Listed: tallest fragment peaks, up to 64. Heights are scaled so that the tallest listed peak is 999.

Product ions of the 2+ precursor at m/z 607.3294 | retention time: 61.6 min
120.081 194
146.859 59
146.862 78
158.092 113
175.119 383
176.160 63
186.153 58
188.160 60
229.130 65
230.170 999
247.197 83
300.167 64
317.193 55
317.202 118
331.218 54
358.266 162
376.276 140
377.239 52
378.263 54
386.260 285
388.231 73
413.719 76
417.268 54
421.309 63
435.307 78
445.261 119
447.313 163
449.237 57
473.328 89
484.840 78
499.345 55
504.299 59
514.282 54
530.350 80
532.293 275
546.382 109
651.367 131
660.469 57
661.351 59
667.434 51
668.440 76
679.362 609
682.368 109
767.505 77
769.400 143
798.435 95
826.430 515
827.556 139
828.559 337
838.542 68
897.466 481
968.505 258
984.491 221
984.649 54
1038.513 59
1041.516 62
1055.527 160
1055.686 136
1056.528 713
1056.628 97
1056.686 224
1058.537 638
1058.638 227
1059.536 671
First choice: (tmt)-SQSFFAAAR
Reliability: 0.99
Mods: a TMT 6/10/11-plex tag on the N-terminus
Formula: C52[13C]4H85N14[15N]O15
Theoretical neutral mass: 1212.6454 Da
Mass error: -1.0 ppm
Intensity explained: 46%
Backbone bonds with an ion: 8 of 8
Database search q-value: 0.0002
Neutral mass: 1212.644 Da
Fragment annotation:
  175.119 y1+
  317.193 y3+
  388.231 y4+
  682.368 y6+
  769.400 y7+
  449.237 y8++
  317.202 b1+
  445.261 b2+
  532.293 b3+
  679.362 b4+
  826.430 b5+
  897.466 b6+
  968.505 b7+
  158.092 y1-NH3+
  229.130 y2-NH3+
  300.167 y3-NH3+
  514.282 b3-H2O+
  661.351 b4-H2O+
  417.268 a2+
  504.299 a3+
  651.367 a4+
  798.435 a5+
  120.081 immonium F
  230.170 tag ion

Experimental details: Organisms in this study: Homo sapiens and Bos taurus. Conditions of this sample: strain: HEK293T; material: cells. Digested with trypsin. Mass spectrometer: Orbitrap Fusion Lumos. Fragmentation method: HCD.